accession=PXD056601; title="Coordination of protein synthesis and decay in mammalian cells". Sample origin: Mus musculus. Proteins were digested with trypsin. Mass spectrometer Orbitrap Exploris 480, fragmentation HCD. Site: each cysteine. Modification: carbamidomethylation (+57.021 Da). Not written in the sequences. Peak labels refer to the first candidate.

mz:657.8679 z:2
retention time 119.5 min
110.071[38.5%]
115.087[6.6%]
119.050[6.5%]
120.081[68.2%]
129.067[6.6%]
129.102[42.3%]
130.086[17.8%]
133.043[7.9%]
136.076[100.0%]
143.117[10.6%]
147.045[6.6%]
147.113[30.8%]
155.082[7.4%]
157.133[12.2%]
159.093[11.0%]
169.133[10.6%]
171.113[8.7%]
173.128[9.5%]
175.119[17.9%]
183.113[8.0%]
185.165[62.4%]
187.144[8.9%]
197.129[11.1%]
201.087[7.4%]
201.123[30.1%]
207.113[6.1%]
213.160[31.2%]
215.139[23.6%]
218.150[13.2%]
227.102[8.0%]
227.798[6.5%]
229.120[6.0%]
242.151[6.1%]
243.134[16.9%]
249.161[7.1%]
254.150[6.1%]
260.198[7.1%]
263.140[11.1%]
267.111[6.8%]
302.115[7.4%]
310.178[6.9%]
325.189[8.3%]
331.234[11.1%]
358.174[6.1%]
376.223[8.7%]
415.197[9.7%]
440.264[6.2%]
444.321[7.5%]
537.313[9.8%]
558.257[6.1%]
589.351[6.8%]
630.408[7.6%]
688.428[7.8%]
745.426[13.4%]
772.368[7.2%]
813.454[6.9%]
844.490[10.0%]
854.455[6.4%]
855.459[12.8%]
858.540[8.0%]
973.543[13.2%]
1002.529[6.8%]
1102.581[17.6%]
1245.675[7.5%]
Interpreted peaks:
* 147.113 = y1+
* 218.150 = y2+
* 331.234 = y3+
* 444.321 = y4+
* 630.408 = y5+
* 745.426 = y6+
* 844.490 = y7+
* 973.543 = y8+
* 1102.581 = y9+
* 213.160 = b2+
* 129.102 = y1-H2O+
* 130.086 = y1-NH3+
* 201.123 = y2-NH3+
* 185.165 = a2+
* 415.197 = internal DWL
* 159.093 = immonium W
Potential peptides:
  VLEEVDWLIAK (prob. 99%)
Mods: none
Molecular formula: C62H99N13O18
Theoretical neutral mass: 1313.7231 Da
Intensity explained: 36%
Cleavages seen: 9 of 10
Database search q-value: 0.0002
Organism: Mus musculus
Order taken from the database: V1-L2